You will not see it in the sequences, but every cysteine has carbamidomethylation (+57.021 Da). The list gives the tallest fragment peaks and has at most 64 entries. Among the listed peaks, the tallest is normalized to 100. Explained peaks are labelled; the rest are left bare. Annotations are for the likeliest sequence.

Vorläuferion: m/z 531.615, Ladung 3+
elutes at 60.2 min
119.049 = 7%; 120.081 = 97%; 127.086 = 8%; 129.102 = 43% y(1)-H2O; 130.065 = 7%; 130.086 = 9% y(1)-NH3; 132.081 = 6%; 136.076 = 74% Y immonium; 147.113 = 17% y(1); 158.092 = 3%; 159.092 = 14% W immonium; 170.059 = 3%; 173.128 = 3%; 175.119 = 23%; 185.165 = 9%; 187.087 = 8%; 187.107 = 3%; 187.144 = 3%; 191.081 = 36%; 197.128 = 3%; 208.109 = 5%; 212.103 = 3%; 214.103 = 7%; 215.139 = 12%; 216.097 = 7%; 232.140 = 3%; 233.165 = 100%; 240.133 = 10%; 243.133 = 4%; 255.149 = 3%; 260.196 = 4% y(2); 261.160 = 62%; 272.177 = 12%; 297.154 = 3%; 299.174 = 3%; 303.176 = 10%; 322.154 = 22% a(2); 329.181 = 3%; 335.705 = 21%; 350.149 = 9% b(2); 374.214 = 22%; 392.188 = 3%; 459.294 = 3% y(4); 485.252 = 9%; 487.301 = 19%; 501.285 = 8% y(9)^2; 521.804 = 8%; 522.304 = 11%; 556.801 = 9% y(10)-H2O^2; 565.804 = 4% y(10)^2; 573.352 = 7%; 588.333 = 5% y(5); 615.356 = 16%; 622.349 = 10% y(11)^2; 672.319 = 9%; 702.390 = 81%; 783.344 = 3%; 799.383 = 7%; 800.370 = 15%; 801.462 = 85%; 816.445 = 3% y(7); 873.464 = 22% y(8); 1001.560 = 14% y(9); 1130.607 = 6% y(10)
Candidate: YWIEKGDLEQALK, probability 0.99
Modifications: none | Elemental formula: C74H113N17O22 | Cleavages seen: 9 of 12 | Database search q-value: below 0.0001 | Protein match: MICOS complex subunit MIC60 (DPMN_163049, A0A9D4EQH3) | Position in protein: 737-749 | Measured neutral mass: 1591.823 Da
Probably mixed in: FLVSQLAAGR [z=2] - 175.119 -> y(1) | 232.140 -> y(2) | 261.160 -> b(2) | 303.176 -> y(3) | 374.214 -> y(4) | 487.301 -> y(5) | 615.356 -> y(6) | 702.390 -> y(7)

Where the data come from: Sampled organism(s): Dreissena polymorpha. Protein digestion was performed with trypsin. Instrument used: Q Exactive.